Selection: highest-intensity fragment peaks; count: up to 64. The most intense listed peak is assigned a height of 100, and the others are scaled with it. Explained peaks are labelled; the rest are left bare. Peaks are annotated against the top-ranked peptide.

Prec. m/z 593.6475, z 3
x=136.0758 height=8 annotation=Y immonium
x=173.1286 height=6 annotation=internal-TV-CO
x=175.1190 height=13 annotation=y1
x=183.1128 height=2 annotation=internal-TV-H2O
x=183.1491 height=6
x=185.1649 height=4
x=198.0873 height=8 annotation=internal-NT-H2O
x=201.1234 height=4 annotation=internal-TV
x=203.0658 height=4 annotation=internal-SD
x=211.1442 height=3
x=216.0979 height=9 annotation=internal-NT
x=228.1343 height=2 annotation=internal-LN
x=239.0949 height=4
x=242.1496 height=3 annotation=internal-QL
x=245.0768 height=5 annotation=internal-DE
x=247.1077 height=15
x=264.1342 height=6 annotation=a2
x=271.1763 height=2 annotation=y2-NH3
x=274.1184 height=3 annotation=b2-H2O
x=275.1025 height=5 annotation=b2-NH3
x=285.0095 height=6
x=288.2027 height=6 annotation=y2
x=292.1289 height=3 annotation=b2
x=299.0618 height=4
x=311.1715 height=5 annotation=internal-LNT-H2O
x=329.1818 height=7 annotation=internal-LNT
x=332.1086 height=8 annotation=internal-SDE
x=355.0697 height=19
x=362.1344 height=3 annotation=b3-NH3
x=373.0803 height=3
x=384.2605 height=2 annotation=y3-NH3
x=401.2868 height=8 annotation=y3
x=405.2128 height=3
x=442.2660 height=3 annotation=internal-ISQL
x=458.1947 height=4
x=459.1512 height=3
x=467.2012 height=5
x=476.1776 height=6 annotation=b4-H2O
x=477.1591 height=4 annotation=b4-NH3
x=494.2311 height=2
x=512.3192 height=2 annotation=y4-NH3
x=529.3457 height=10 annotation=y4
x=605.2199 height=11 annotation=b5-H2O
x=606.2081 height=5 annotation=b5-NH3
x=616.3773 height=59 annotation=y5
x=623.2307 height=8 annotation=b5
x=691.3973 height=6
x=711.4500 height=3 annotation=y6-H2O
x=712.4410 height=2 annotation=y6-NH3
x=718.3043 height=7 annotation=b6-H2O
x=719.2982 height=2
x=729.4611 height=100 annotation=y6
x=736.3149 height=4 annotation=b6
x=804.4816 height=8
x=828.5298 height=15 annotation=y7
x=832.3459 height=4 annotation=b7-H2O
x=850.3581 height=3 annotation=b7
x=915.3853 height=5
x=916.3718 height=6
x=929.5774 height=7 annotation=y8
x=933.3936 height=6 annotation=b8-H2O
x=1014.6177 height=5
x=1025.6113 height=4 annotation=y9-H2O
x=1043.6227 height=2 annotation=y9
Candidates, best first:
  QYSDELNTVISQLLR (confidence 99%)
Modifications: none | Calculated mass: 1777.9210 Da | Mass error: -0.2 ppm | Explained intensity: 77% | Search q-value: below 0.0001 | From protein: PX domain-containing protein (snx4, A0A8C4EZA6) | Order not shown by the fragments: Q1-Y2, S3-E5

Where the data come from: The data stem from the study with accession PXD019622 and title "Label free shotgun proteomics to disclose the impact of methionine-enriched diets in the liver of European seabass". Sample species: Dicentrarchus labrax. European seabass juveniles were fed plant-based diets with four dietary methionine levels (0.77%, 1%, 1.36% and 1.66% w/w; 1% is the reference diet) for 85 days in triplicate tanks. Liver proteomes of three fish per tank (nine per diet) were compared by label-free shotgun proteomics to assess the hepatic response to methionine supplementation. Conditions of this sample: material: liver; time: 85 days of feeding. The peptides result from digestion with trypsin. MS used: Q Exactive.